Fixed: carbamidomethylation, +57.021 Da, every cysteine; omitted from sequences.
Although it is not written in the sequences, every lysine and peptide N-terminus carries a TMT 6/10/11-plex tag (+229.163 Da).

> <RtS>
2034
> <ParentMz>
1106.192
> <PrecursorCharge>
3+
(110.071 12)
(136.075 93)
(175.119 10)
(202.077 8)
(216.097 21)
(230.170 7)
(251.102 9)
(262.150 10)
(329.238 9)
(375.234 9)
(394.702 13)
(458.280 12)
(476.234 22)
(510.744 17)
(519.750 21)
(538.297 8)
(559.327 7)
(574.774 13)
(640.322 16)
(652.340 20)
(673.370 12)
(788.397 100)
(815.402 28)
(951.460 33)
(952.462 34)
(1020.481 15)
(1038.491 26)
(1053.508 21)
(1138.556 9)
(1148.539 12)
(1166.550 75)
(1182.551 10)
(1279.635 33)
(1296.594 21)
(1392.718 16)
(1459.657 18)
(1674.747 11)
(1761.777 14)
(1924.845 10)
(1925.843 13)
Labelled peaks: 175.119 [y1], 262.150 [y2], 375.234 [y3], 538.297 [y4], 652.340 [y5], 815.402 [y6], 952.462 [y7], 1053.508 [y8], 1182.551 [y9], 1296.594 [y10], 1459.657 [y11], 1674.747 [y13], 1761.777 [y14], 1924.845 [y15], 458.280 [b2], 559.327 [b3], 673.370 [b4], 788.397 [b5], 951.460 [b6], 1038.491 [b7], 1166.550 [b8], 1279.635 [b9], 1392.718 [b10], 1020.481 [b7-H2O], 1148.539 [b8-H2O], 1138.556 [a8], 216.097 [int. TN], 251.102 [int. YS], 110.071 [Imm-H], 136.075 [Imm-Y], 230.170 [cleaved tag], 1925.843 [y15 isotope]
First choice: IDTNDYSQIIYSSQYNETHYNYLSR
Assignment confidence: 0.99
Mods: only the fixed ones
Chemical formula: C144[13C]4H215N36[15N]O50
Bond coverage: 22 of 24
From protein: Vgr family protein (EU348_11690, A0A411DN57)
Neutral mass: 3315.554 Da
Order not shown by the fragments: I1-D2, S13-Q14

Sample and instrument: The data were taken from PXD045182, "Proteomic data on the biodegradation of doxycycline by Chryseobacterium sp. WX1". Source species: Chryseobacterium sp. P567. Sample conditions: strain: WX1; material: cells; time: 24 h; medium: doxycycline degradation medium. The peptides result from digestion with trypsin. How were the spectra acquired? On Orbitrap Exploris 480, using HCD.